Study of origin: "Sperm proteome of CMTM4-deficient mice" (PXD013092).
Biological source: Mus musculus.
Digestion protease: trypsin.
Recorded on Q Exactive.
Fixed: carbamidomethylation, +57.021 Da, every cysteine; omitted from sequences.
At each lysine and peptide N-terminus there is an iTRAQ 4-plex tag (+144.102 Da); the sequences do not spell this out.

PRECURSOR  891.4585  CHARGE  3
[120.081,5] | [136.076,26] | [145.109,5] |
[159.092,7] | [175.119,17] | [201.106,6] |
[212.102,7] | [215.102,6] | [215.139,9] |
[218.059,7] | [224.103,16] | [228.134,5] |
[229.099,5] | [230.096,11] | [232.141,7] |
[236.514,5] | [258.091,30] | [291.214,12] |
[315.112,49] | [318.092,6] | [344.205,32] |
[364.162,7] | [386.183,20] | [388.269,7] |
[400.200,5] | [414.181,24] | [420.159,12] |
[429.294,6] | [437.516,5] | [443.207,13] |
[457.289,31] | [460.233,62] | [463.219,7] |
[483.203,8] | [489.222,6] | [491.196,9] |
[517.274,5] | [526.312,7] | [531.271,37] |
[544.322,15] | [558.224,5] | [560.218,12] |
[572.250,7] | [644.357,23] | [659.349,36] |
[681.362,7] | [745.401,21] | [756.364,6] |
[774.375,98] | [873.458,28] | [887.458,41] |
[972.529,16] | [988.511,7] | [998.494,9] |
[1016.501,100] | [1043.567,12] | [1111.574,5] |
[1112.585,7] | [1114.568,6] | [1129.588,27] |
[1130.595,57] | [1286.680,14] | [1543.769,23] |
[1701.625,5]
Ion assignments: 175.119 y1 +R, 232.141 y2 +G, 460.233 y4 +PM, 531.271 y5 +A, 644.357 y6 +I, 745.401 y7 +T, 873.458 y8 +Q, 972.529 y9 +V, 1043.567 y10 +A, 1130.595 y11 +S, 1286.680 y13 +GV, 1543.769 y15 +PC, 344.205 b2 +AQ, 457.289 b3 +L, 544.322 b4 +S, 659.349 b5 +D, 774.375 b6 +D, 887.458 b7 +L, 1016.501 b8 +E, 1129.588 b9 +I, 443.207 y4-NH3, 1112.585 y11-H2O, 526.312 b4-H2O, 756.364 b6-H2O, 998.494 b8-H2O, 1111.574 b9-H2O, 429.294 a3, 988.511 a8, 201.106 internal PM-CO, 215.139 internal TI, 218.059 internal CG, 228.134 internal VQ, 229.099 internal PM, 230.096 internal PC-CO, 258.091 internal PC, 315.112 internal PCG, 318.092 internal SDD, 414.181 internal PCGV, 572.250 internal PCGVSA, 145.109 tag ion
Potential peptides: {"AQLSDDLEIPCGVSAVQTIAPMGR": "near certain, 99%"}
Theoretical neutral mass: 2671.3431 Da
Backbone bonds with an ion: 19 of 23
Neutral mass: 2671.354 Da